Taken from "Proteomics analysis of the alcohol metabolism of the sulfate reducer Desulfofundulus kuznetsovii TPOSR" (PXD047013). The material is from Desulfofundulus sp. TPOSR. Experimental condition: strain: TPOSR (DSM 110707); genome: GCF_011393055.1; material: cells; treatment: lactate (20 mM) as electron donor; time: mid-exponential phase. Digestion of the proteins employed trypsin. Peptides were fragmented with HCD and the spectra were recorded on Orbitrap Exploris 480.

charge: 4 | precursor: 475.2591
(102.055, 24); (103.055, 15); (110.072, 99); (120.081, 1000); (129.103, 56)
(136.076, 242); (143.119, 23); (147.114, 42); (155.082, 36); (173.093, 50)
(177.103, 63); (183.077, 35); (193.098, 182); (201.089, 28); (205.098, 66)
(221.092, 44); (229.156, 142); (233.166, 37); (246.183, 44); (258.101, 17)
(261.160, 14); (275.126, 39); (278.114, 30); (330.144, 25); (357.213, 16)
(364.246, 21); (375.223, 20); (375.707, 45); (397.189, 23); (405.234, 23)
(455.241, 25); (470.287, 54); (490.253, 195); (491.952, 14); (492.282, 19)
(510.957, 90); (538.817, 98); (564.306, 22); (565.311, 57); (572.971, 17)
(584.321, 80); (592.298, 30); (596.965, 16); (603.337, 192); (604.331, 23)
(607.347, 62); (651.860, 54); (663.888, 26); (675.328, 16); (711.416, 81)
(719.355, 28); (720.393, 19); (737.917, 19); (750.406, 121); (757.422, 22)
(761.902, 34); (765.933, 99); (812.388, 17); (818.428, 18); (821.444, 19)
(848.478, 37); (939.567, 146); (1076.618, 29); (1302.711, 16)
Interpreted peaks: y2+ 229.156 | y6++ 364.246 | y8+ 939.567 | y8++ 470.287 | y9+ 1076.618 | y9++ 538.817 | y10++ 607.347 | y10+++ 405.234 | y11++ 663.888 | y12+++ 491.952 | y13++ 765.933 | y13+++ 510.957 | y14+++ 565.311 | y15+++ 584.321 | b2+ 205.098 | y13-NH3++ 757.422 | a2+ 177.103 | int(GY-CO) 193.098 | int(GY) 221.092 | int(FI-CO) 233.166 | int(FI) 261.160 | int(HH) 275.126 | int(GYG) 278.114 | int(GFIH) 455.241 | int(PDRLTK) 711.416 | immonium H 110.072 | immonium F 120.081 | immonium Y 136.076 | y12+++ isotope 492.282
Assignment: FGYGFIHHPDRLTKPL (confidence 0.99)
PTMs: none; Elemental formula: C91H132N24O21; Mass error: +3.9 ppm; Backbone bonds with an ion: 10 of 15; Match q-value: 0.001; Peptide ends: one end was not made by the enzyme